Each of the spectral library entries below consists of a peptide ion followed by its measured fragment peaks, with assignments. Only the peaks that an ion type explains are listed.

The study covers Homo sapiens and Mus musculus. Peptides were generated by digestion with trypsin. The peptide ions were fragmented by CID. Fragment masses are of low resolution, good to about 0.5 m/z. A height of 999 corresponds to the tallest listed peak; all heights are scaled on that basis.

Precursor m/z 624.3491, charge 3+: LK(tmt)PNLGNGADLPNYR
398.2 333 b5++
427.0 234 b6++
471.4 830 b2
483.9 426 b7++
510.3 69 y9++
512.2 308 b8++
539.0 283 y10++ or b9-H2O++
547.8 395 b9++
549.1 662 y4
550.0 116 y4 isotope
595.3 131 y11++
605.4 200 b10++
618.5 248 precursor-H2O+++
643.4 69 y12-H2O++
662.1 999 b11++ or y5
682.6 112 b4
700.8 959 y13++
777.3 537 y6
848.4 144 y7
905.5 327 y8
1076.5 190 y10
Certainty: 99%

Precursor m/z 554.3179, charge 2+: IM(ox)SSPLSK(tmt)
261.2 187 b2
337.3 42 y4++
348.2 73 b3
376.3 157 y1
417.2 258 b4-H2O
418.1 27 b4-H2O isotope
435.2 328 b4
463.4 204 y2
498.0 45 y7++
545.3 429 precursor-H2O++
645.2 79 b6
673.5 999 y4
732.3 69 b7
760.5 121 y5
829.5 27 y6-H2O
847.5 440 y6
848.5 31 y6 isotope
Certainty: 99%

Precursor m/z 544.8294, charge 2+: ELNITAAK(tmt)
339.2 66 b3-H2O
357.1 133 b3
376.4 461 y1
377.3 16 y1 isotope
423.7 127 y6++
447.4 860 y2
448.4 21 y2 isotope
452.3 155 b4-H2O
470.2 373 b4
471.1 36 b4 isotope
518.4 585 y3
519.3 43 y3 isotope
535.9 250 precursor-H2O++
553.3 114 b5-H2O
571.3 150 b5
619.4 999 y4
620.3 63 y4 isotope
624.4 243 b6-H2O
625.5 89 b6-H2O isotope
642.3 316 b6
643.2 13 b6 isotope
695.3 90 b7-H2O
696.3 113 b7-NH3
697.3 14 b7-NH3 isotope
713.3 150 b7
714.1 17 b7 isotope
732.4 56 y5
846.5 38 y6
Certainty: 99%